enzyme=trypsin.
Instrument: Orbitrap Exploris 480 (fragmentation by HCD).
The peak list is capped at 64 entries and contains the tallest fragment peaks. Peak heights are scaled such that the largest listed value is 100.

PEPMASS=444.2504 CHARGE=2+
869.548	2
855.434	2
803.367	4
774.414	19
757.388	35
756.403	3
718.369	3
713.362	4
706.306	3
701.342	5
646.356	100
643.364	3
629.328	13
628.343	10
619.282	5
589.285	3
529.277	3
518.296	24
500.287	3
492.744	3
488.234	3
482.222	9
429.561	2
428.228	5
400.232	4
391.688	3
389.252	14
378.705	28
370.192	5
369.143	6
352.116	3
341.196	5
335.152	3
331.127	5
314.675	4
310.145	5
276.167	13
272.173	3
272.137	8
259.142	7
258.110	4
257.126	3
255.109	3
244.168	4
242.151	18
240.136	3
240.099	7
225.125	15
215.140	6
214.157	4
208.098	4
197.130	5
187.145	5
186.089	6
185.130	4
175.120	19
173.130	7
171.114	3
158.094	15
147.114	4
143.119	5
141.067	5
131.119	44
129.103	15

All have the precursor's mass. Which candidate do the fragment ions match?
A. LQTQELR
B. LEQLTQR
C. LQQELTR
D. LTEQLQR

Result: C, LQQELTR. Matched b and y ion counts: 4 for A, 2 for B, 7 for C and 3 for D.

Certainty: 99%
Fragment assignments:
158.094 → y(1)-17
175.120 → y(1)
187.145 → int(LT-28)
197.130 → int(LT-18)
214.157 → a(2)
215.140 → int(LT)
225.125 → b(2)-17
240.099 → int(QE-18)
242.151 → b(2)
257.126 → int(QQ)
258.110 → int(QE)
259.142 → y(2)-17
276.167 → y(2)
314.675 → y(5)-18^2
378.705 → y(6)-18^2
389.252 → y(3)
482.222 → b(4)-17
500.287 → y(4)-18
518.296 → y(4)
628.343 → y(5)-18
629.328 → y(5)-17
646.356 → y(5)
756.403 → y(6)-18
757.388 → y(6)-17
774.414 → y(6)